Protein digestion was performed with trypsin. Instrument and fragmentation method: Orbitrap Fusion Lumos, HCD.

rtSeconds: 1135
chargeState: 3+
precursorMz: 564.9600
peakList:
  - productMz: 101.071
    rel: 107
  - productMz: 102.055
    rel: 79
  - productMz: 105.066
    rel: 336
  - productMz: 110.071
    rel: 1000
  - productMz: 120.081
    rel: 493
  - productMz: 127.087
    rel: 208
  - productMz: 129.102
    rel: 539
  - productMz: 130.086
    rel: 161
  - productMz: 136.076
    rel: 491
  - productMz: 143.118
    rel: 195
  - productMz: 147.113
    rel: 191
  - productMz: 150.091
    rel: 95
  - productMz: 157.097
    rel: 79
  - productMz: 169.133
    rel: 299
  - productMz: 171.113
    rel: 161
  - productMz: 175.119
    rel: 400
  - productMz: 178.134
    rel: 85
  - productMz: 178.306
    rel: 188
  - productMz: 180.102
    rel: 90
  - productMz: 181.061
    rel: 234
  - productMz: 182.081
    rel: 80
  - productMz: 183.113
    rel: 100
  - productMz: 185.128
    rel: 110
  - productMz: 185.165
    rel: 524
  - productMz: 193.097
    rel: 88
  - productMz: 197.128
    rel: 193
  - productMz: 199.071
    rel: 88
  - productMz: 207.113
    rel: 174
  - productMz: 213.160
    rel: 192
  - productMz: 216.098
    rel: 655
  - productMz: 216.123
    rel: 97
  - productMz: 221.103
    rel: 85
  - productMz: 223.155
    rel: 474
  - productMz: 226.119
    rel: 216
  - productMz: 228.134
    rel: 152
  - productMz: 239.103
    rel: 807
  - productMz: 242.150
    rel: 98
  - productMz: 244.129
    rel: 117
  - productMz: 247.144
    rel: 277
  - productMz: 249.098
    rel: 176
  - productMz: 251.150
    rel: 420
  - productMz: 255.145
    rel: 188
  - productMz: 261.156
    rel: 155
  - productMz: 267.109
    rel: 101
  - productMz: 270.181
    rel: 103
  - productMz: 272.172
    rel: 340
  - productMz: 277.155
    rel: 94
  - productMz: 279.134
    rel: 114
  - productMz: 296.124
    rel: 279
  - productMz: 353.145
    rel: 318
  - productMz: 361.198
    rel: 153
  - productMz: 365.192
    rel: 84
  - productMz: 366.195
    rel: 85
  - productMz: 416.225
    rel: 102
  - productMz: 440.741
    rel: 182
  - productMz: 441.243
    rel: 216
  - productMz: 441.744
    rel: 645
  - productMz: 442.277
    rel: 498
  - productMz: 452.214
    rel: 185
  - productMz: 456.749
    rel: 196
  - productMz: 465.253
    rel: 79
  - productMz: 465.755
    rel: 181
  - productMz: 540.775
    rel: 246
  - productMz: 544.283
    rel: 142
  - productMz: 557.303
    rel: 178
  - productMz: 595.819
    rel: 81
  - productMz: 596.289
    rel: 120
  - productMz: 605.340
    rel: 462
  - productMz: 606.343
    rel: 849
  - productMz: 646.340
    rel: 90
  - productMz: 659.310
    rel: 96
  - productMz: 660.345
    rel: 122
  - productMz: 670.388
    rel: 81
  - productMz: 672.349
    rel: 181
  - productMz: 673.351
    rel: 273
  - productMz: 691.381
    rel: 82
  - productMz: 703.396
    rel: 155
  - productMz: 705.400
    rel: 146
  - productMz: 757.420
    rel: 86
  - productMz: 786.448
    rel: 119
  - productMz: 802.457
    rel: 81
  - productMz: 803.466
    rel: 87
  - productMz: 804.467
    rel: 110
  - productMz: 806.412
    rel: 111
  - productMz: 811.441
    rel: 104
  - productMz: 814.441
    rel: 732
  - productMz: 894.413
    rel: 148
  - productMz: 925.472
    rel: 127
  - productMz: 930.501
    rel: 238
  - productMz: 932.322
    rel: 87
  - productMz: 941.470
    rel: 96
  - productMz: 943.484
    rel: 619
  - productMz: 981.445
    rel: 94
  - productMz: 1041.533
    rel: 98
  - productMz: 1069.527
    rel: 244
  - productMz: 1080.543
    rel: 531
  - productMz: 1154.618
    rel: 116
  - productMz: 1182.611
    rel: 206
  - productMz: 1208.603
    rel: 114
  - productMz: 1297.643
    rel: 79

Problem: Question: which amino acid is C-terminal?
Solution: It is arginine (R).

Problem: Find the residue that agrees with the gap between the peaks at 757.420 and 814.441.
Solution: A gap of 57.021 fits glycine (G), residue mass 57.021.

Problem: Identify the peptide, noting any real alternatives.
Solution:
1. SQVAVQHEGSLDAVPR, confident

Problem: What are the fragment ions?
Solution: 101.071 is immonium Q, 102.055 is immonium E, 110.071 is immonium H, 175.119 is y1, 199.071 is b2-NH3, 216.098 is b2, 255.145 is y2-NH3, 270.181 is int VAV, 272.172 is y2, 365.192 is int VQH, 442.277 is y4, 540.775 is y10(2+), 557.303 is y5, 596.289 is y11-NH3(2+), 670.388 is y6, 757.420 is y7, 814.441 is y8, 925.472 is y9-H2O, 943.484 is y9, 1080.543 is y10, 1208.603 is y11

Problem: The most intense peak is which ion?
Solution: m/z 110.071 corresponds to immonium H, i.e. the immonium ion of histidine.